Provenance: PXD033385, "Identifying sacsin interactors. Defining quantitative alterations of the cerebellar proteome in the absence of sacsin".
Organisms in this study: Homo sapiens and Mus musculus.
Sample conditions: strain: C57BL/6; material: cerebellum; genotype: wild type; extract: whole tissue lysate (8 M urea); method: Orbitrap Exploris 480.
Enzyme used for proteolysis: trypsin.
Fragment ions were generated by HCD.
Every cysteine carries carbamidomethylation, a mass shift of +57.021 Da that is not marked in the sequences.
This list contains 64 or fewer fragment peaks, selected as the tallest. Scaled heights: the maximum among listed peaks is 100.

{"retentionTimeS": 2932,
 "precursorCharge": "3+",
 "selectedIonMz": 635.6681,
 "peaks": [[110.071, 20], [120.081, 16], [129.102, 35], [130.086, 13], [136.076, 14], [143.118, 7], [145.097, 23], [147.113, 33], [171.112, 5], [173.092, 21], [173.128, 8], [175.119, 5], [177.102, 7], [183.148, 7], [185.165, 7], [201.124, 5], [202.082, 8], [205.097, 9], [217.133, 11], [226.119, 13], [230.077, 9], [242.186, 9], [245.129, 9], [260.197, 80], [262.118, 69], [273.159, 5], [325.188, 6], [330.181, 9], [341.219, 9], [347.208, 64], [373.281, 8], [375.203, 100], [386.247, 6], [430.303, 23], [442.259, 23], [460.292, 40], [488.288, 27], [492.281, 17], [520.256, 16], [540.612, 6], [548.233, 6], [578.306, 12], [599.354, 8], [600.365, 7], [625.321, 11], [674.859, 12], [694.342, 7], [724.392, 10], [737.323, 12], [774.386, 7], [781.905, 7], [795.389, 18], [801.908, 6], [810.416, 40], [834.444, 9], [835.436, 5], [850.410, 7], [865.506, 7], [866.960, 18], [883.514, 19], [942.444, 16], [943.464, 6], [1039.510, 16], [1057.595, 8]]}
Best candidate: TAIGDVVNHDPAVGDRLR
Match probability: 90%
Molecular formula: C80H133N27O27; Monoisotopic mass: 1903.9864 Da; Mass error: -2.1 ppm; Share of listed intensity explained: 23%; Bonds covered: 8 of 17; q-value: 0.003; Cleavage: one end was not made by the enzyme; Order not shown by the fragments: T1-A2, N8-D10, P11-L17
Peaks accounted for: imm. H (110.071); a_2 (145.097); b_2 (173.092); y_1 (175.119); b_4-18 (325.188); y_8^2 (442.259); y_15^3 (540.612); y_16^3 (578.306); y_11^2 (625.321); y_12^2 (674.859); y_13^2 (724.392); y_14^2 (781.905); y_15-17^2 (801.908); y_15^2 (810.416); y_8-18 (865.506); y_16^2 (866.960); y_8 (883.514)